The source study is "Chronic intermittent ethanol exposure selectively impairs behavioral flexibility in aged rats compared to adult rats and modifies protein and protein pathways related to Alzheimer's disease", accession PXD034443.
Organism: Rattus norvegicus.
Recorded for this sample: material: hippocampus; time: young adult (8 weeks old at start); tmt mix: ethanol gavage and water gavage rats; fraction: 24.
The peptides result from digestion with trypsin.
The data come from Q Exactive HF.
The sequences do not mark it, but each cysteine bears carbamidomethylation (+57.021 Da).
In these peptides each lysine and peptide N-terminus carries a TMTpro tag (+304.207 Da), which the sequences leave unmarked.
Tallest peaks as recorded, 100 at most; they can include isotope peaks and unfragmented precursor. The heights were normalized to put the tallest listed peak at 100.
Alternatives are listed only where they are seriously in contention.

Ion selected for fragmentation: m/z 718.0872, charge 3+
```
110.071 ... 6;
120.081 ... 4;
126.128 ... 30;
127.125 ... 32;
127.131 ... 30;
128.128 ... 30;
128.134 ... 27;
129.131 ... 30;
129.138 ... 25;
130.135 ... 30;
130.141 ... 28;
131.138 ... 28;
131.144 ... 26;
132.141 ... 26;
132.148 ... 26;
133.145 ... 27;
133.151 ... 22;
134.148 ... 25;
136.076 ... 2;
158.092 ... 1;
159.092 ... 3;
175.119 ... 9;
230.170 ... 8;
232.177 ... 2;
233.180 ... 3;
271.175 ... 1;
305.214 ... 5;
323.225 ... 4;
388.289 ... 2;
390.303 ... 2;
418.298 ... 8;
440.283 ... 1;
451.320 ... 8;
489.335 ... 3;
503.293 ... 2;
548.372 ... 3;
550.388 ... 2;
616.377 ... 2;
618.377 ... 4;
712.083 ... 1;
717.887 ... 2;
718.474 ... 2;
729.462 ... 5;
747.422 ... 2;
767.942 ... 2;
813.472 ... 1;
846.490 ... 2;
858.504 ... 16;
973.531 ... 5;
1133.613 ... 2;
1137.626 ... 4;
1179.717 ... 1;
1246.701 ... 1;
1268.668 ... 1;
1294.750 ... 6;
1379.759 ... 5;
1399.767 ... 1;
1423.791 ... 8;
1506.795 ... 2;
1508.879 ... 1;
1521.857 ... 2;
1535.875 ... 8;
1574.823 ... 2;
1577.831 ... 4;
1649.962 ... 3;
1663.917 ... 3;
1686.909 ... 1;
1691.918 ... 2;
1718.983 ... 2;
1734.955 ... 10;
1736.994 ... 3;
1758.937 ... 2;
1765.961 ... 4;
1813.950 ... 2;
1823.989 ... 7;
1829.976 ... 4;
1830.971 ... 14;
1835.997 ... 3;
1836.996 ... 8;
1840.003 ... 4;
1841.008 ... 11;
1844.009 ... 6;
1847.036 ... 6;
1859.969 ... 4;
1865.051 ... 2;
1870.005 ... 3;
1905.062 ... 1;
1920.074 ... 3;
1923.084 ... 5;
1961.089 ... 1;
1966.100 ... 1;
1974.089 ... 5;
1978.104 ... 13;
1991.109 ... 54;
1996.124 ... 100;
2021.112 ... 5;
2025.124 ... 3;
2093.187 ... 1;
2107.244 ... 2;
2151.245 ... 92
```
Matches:
1. LAEEKDELLSQIR, 99%
PTMs: only the fixed ones | Elemental formula: C82[13C]14H164N20[15N]4O30 | Bonds covered: 12 of 12 | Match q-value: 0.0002 | Organism: Rattus norvegicus | Observed mass: 2151.240 Da
Ions assigned: reporter = 126.128 | reporter = 127.125 | reporter = 127.131 | reporter = 128.128 | reporter = 128.134 | reporter = 129.131 | reporter = 129.138 | reporter = 130.135 | reporter = 130.141 | reporter = 131.138 | reporter = 131.144 | reporter = 132.141 | reporter = 132.148 | reporter = 133.145 | reporter = 133.151 | reporter = 134.148 | y1-NH3 = 158.092 | y1 = 175.119 | y2-NH3 = 271.175 | tag ion = 305.214 | a1 = 390.303 | b1 = 418.298 | b2 = 489.335 | y4 = 503.293 | y5 = 616.377 | b3 = 618.377 | parent-H2O^3 = 712.083 | y6 = 729.462 | b4 = 747.422 | y10^2 = 767.942 | y7 = 858.504 | y8 = 973.531 | b5 = 1179.717 | b6 = 1294.750 | b7 = 1423.791 | b9 = 1649.962 | y11 = 1663.917 | b10-H2O = 1718.983 | y12 = 1734.955 | b10 = 1736.994 | b11-H2O = 1847.036 | b11 = 1865.051